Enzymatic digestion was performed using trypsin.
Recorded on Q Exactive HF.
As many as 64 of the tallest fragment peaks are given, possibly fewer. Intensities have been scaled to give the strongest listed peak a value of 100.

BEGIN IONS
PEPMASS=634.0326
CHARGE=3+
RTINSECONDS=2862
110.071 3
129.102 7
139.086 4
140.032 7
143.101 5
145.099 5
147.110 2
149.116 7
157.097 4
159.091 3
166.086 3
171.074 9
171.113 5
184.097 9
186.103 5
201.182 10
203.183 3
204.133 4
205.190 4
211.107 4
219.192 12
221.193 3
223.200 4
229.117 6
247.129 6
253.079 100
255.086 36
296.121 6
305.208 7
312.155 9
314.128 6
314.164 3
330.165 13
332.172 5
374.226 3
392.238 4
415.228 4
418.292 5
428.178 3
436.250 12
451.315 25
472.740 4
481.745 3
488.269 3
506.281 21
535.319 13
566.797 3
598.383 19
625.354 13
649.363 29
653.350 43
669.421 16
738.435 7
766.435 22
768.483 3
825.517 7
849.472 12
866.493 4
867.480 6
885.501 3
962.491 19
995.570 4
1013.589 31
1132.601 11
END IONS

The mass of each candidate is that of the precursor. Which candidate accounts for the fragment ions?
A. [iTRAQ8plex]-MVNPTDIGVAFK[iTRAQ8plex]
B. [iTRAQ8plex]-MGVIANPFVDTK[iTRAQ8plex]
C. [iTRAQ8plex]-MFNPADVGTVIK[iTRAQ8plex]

Answer: A
Matched b and y ion counts: 10 for A, 2 for B and 2 for C.

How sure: confident, 99%
Marked peaks: internal TDI-H2O 312.155, internal TDI 330.165, internal NPTD 428.178, b1 436.250, y1 451.315, b2 535.319, y2 598.383, b3 649.363, y3 669.421, y4 768.483, y5 825.517, b6 962.491, b8 1132.601